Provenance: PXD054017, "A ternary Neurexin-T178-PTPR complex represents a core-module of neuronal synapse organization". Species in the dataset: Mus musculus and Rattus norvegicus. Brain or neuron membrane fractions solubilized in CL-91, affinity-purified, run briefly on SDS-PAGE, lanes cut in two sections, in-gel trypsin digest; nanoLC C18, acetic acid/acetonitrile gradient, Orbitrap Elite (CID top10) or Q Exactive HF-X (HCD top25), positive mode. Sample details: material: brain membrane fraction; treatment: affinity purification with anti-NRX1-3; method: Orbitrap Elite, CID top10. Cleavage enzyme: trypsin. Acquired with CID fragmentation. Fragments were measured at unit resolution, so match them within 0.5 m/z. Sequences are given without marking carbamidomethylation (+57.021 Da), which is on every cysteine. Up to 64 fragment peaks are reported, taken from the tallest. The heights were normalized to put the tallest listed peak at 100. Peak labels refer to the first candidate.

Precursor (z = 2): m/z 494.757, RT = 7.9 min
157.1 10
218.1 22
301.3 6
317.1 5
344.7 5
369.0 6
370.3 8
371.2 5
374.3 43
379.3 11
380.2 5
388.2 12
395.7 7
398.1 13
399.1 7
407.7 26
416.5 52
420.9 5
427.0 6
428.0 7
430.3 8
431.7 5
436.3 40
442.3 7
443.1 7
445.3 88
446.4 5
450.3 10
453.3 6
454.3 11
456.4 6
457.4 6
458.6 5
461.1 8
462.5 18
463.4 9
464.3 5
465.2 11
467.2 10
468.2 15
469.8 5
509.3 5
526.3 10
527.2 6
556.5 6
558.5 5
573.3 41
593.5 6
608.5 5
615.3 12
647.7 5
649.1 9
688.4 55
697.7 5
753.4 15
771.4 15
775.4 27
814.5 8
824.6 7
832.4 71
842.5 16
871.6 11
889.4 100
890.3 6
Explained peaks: y2 = 218.1; y3 = 374.3; y4 = 445.3; y5 = 573.3; y6 = 688.4; y6^2+ = 344.7; y7 = 775.4; y8 = 832.4; y9 = 889.4; b2 = 157.1; b7 = 615.3; b8 = 771.4; b9 = 842.5; y7-H2O^2+ = 379.3; y8-H2O^2+ = 407.7; b5-H2O = 398.1; b6-H2O = 526.3; b8-H2O = 753.4; y7^2+ or a5 = 388.2; y4 M+1 = 446.4; y9 M+1 = 890.3
Proposed peptide: VGGSDQAK[+27.9949]AK
Confidence: fairly confident, 90%
Runners-up: none found
Bond coverage: 9 of 9; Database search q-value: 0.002; Protein match: Claudin-10 (Cldn10, Q9Z0S6); Protein positions: 106-115; Organism: Mus musculus; Measured neutral mass: 987.499 Da